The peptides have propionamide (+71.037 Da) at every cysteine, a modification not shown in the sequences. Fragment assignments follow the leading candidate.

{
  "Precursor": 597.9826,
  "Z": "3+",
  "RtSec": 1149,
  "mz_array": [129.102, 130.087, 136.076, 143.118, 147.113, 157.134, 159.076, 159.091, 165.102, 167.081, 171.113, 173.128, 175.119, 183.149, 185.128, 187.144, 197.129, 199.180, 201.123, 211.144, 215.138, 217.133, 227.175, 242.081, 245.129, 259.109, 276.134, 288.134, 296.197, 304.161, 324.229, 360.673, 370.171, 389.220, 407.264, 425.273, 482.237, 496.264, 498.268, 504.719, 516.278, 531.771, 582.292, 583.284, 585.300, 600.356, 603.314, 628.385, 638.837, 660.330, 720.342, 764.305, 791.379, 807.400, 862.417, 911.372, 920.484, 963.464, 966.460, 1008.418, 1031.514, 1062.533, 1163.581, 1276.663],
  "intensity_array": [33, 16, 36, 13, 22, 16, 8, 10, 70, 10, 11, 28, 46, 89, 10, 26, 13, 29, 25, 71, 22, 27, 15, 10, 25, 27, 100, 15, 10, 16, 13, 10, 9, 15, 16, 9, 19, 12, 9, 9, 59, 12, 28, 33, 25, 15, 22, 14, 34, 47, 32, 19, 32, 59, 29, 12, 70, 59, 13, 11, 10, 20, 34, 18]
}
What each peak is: {"516.278": "b5", "963.464": "y9", "175.119": "y1", "136.076": "immonium Y", "1163.581": "y11", "638.837": "y12++", "583.284": "y5", "791.379": "y7", "720.342": "y6", "862.417": "y8", "582.292": "y11++", "1062.533": "y10", "482.237": "y9++", "1276.663": "y12", "288.134": "b3-H2O", "324.229": "int. PII", "531.771": "y10++", "360.673": "y6++", "498.268": "b5-H2O", "425.273": "int. PIIT", "159.076": "b2"}
Top hit: ASFPIITVTAAHSGTYR
Conf.: near certain, 99%
Mods: none | Theoretical neutral mass: 1790.9315 Da | Share of listed intensity explained: 33% | Bonds covered: 10 of 16 | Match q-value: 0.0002 | Order not fixed by the main ion series: A1-S2, F3-I5, S13-Y16

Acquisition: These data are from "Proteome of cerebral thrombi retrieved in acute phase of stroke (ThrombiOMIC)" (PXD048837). Sample species: Homo sapiens. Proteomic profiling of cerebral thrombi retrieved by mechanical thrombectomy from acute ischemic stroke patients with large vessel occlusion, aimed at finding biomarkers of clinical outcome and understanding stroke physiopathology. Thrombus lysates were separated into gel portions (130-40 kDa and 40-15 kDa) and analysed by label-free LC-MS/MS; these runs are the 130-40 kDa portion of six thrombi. Sample details: material: cerebral thrombus; clinical group: acute ischemic stroke with large vessel occlusion; treatment: mechanical thrombectomy; extract: gel portion 130-40 kDa, in-gel tryptic digest. Enzyme used for proteolysis: trypsin. Measured on Q Exactive (HCD).